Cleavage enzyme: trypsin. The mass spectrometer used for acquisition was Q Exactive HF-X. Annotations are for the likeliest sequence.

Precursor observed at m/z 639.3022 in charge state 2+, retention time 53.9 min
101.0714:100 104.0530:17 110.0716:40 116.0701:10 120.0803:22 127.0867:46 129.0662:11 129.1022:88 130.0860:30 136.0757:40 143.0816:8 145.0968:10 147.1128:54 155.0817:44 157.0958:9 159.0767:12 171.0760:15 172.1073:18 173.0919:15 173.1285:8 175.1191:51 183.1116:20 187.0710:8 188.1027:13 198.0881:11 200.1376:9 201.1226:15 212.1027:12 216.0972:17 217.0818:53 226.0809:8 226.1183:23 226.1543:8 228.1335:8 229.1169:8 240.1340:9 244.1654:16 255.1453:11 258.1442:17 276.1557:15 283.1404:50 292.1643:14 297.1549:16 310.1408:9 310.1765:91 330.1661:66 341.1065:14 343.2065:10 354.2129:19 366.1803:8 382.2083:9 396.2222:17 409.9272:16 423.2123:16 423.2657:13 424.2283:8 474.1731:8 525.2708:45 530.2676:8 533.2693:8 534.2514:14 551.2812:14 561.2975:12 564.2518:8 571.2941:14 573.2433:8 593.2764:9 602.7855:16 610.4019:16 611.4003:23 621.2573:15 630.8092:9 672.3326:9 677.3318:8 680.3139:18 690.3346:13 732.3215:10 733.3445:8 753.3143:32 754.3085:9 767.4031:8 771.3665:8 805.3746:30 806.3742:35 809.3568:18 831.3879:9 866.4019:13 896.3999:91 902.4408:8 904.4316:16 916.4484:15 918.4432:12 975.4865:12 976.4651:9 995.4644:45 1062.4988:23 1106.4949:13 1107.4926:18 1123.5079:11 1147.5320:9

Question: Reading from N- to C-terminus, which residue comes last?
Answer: Lysine, i.e. K.

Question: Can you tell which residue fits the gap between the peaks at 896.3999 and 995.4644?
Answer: That is a gap of 99.0645, so it matches valine (V) (residue mass 99.0684).

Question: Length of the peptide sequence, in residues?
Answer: A total of 11 residues.

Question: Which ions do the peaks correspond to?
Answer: 147.1128 y_1 +K, 276.1557 y_2 +E, 551.2812 y_4 +QF, 896.3999 y_7 +SEE, 995.4644 y_8 +V, 155.0817 b_2 +GP, 283.1404 b_3 +Q, 382.2083 b_4 +V, 129.1022 y_1-H2O, 130.0860 y_1-NH3, 258.1442 y_2-H2O, 533.2693 y_4-H2O, 534.2514 y_4-NH3, 1106.4949 y_9-NH3, 127.0867 a_2, 255.1453 a_3, 354.2129 a_4, 101.0714 imm Q, 120.0803 imm F

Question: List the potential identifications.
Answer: GPQVSEEQFEK - high, 99%

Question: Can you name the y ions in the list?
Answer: y1, y2, y4, y7 and y8.

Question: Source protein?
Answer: Aldehyde dehydrogenase (DPMN_143499, A0A9D4GH85, Dreissena polymorpha), residues 338 to 348.

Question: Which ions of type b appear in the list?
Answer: b2, b3 and b4.